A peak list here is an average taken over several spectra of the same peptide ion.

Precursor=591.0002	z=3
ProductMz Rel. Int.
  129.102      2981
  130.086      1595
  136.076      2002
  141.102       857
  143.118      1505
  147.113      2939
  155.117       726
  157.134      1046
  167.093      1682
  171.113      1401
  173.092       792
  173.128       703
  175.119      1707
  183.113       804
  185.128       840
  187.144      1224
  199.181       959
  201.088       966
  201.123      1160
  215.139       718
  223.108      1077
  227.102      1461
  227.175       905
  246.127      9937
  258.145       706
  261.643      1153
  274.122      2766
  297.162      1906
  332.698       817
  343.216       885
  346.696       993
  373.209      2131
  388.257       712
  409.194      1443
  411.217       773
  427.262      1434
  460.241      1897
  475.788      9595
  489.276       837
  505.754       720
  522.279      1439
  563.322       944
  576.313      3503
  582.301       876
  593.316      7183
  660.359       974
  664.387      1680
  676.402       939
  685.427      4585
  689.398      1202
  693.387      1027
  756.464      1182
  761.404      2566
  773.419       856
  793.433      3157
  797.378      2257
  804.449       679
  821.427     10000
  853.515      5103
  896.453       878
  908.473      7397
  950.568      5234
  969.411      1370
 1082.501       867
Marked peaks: y1 at 147.113 | y3 at 388.257 | y6 at 685.427 | y6^2 at 343.216 | y7 at 756.464 | y8 at 853.515 | y8^2 at 427.262 | y9 at 950.568 | y9^2 at 475.788 | b3 at 409.194 | b4 at 522.279 | b4^2 at 261.643 | b5 at 593.316 | b5^2 at 297.162 | b6^2 at 346.696 | b7 at 821.427 | b7^2 at 411.217 | y1-18 at 129.102 | y1-17 at 130.086 | y2-17 at 258.145 | a7 at 793.433 | AV-28 internal at 143.118 | LA-28 internal at 157.134 | AV internal at 171.113 | TV-28 internal at 173.128 | TV-18 internal at 183.113 | LA internal at 185.128 | TV internal at 201.123 | EP internal at 227.102 | PPAPTV internal at 563.322
Hits:
1. RHDLAVEPPAPTVLQK - confident
Molecular formula: C79H131N23O23
Bond coverage: 10 of 15
Protein match: Phosphopentomutase (deoB, P0A6K6)
Protein positions: 230-245
Taxon: Escherichia coli

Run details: Species sampled: Escherichia coli. Precursor fragmentation: HCD.